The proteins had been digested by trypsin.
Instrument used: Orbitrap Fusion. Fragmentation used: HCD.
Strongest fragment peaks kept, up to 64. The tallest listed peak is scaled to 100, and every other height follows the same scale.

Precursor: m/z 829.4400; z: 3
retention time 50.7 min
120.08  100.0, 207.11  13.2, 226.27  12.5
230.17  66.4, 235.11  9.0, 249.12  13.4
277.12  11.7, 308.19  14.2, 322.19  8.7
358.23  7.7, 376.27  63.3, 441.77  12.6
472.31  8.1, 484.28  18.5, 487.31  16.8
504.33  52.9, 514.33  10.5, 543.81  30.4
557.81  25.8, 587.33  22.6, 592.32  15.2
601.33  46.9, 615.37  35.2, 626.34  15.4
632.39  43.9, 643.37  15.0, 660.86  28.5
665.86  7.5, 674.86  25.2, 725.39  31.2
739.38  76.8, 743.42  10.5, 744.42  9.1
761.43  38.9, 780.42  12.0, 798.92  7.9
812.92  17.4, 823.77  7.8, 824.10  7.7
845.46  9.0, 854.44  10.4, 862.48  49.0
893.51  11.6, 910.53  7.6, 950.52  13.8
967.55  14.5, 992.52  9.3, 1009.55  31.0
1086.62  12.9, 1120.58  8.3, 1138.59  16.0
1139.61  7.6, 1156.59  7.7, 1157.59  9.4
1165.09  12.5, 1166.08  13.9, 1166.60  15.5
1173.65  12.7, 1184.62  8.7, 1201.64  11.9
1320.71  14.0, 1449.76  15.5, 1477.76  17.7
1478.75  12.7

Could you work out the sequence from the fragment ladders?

The precursor ion (m/z 829.4400, charge 3+) has a neutral mass of 2485.298 Da.

From a start of water plus a proton (19.018), the y ions read from the C-terminal end:
y1 376.27: +357.25 = K(+229.16)
y2 504.33: +128.06 = Q
y3 632.39: +128.06 = Q
y4 761.43: +129.04 = E
y5 862.48: +101.05 = T
y6 1009.55: +147.07 = F
y7 1138.59: +129.04 = E
Difference between MH+ and the last y ion: 1347.72 = residues not identified by this step

b ions: N-terminus first, starting mass one proton (1.007):
b1 358.23: +357.22 = Q with the terminal +229.16
b2 514.33: +156.10 = R
b3 643.37: +129.04 = E
b(n) 910.53: +267.16 = residues not identified by this step
b(n) 967.55: +57.02 = G
b(n) 1201.64: +234.09 = a gap that may be A + Y, or F + S (this step gives no order)
b(n) 1477.76: +276.12 = a gap that may be E + F (this step gives no order)

b 1201.64 plus y 1138.59 differs from the neutral mass plus two protons by 147.08 = F

Reading, N- to C-terminus: [+229.1629]-QRE[267.16 Da]G[234.09 Da]FEFTEQQK[+229.1629] (unresolved stretches are given as masses).

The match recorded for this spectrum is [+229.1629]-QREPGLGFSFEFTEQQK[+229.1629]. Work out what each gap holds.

267.16: PGL, 267.158 by calculation
234.09: FS, 234.100 by calculation
The whole peptide comes to 2485.301 Da, against 2485.298 measured.

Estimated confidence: 0.99
Marked peaks:
120.08: immonium F
207.11: int(FS-CO)
230.17: whole tag
235.11: int(FS)
249.12: int(FT)
277.12: int(FE)
322.19: b3++
358.23: b1+
376.27: y1+
484.28: b7++
487.31: y2-NH3+
504.33: y2+
514.33: b2+
557.81: b8++
592.32: b9-H2O++
601.33: b9++
626.34: b3-NH3+
632.39: y3+
643.37: b3+
665.86: b10-H2O++
674.86: b10++
739.38: b11++
743.42: y4-H2O+
761.43: y4+
780.42: b5-NH3+
812.92: b12++
845.46: y5-NH3+
854.44: b13-H2O++
862.48: y5+
893.51: b6-NH3+
910.53: b6+
950.52: b7-NH3+
967.55: b7+
992.52: y6-NH3+
1009.55: y6+
1120.58: y7-H2O+
1138.59: y7+
1173.65: a9+
1184.62: b9-NH3+
1201.64: b9+
1449.76: a11+
1477.76: b11+